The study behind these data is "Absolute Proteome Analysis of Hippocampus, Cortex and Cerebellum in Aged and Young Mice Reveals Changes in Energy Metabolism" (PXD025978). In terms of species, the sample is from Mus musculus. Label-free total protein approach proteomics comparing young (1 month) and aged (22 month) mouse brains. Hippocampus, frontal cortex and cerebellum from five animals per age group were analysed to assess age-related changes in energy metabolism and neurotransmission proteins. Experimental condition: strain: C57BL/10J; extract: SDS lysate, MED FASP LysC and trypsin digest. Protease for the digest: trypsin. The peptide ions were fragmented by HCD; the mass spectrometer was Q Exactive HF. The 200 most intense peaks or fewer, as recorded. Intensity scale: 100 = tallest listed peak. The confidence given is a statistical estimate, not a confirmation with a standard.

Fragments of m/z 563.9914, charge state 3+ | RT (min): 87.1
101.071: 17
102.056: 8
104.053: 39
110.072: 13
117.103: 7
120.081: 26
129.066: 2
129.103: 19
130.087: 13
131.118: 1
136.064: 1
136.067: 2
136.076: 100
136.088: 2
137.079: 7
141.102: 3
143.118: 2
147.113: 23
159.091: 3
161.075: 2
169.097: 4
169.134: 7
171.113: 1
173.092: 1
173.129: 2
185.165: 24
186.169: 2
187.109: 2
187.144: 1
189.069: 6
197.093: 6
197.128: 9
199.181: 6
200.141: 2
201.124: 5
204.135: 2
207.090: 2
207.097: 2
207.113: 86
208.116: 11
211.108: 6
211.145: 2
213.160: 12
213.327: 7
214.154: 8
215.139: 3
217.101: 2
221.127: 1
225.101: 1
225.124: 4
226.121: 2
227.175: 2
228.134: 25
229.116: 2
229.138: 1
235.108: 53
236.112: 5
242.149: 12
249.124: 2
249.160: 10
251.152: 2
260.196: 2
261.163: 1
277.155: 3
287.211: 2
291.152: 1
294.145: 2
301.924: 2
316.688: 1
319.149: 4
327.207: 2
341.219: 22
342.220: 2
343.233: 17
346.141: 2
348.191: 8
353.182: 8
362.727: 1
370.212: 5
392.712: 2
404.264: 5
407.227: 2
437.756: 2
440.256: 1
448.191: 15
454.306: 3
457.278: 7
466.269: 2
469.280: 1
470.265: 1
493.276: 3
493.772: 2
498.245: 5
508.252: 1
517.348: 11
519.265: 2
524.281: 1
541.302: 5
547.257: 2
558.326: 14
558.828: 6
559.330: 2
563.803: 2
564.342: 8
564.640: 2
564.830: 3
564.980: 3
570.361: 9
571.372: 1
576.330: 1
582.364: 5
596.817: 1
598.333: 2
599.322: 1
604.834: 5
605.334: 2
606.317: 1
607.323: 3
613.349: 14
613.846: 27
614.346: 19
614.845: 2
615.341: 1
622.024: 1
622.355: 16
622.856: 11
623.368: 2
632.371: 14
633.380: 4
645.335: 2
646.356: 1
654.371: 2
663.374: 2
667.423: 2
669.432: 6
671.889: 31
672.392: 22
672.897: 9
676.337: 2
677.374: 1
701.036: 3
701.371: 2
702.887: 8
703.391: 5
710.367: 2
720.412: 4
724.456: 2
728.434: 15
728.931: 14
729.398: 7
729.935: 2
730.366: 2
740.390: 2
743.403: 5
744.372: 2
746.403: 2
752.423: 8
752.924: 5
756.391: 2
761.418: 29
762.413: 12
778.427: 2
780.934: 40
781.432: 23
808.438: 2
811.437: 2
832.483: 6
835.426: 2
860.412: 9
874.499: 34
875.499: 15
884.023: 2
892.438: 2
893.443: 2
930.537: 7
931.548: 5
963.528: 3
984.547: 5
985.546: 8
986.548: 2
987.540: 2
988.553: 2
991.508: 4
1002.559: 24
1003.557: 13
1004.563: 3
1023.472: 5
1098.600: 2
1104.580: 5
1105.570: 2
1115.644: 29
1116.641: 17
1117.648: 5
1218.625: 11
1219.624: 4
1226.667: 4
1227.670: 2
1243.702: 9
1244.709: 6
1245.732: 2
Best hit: AYIVQLQIEDLTRK [confident]
PTMs: none | Formula: C76H128N20O23 | Calculated mass: 1688.9461 Da | Precursor error: +3.7 ppm | Organism: Mus musculus | Precursor neutral mass: 1688.952 Da
Ions assigned:
y1: 147.113
y3: 404.264
y4: 517.348
y5: 632.371
y5++: 316.688
y6: 761.418
y7: 874.499
y7++: 437.756
y8: 1002.559
y9: 1115.644
y9++: 558.326
y10: 1243.702
y10++: 622.355
y11++: 671.889
y12++: 728.434
b2: 235.108
b3: 348.191
y1-H2O: 129.103
y1-NH3: 130.087
y6-H2O: 743.403
y8-H2O: 984.547
y10-NH3: 1226.667
y10-H2O++: 613.349
y10-NH3++: 613.846
y11-NH3++: 663.374
a2: 207.113
int(IV-CO): 185.165
int(LT-CO): 187.144
int(LT-H2O): 197.128
int(VQ-CO): 200.141
int(DL-CO): 201.124
int(IV): 213.160
int(QL-CO): 214.154
int(LT): 215.139
int(VQ): 228.134
int(DL): 229.116
int(QL): 242.149
int(YI-CO): 249.160
int(YI): 277.155
int(IVQ): 341.219
int(QLQ): 370.212
int(IVQL): 454.306
int(VQLQ): 469.280
imm(Q): 101.071
imm(E): 102.056
imm(Y): 136.076
imm(Y) 13C: 137.079
int(IV-CO) 13C: 186.169
a2 13C: 208.116
int(VQ) 13C: 229.138
b2 13C: 236.112
int(IVQ) 13C: 342.220
y9++ 13C: 558.828
y9++ 13C2: 559.330
y10++ 13C: 622.856
y5 13C: 633.380
y11++ 13C: 672.392
y11++ 13C2: 672.897
y12++ 13C: 728.931
y7 13C: 875.499
y8 13C: 1003.557
y8 13C2: 1004.563
y9 13C: 1116.641
y9 13C2: 1117.648
y10-NH3 13C: 1227.670
y10 13C: 1244.709
Probably co-isolated: MGVGRLDMYVLNPVK (3+), giving b2 189.069, y3 343.233, y4 457.278, y5 570.361, b6 614.346, y6 669.432, b8 860.412, y8 963.528, b9 1023.472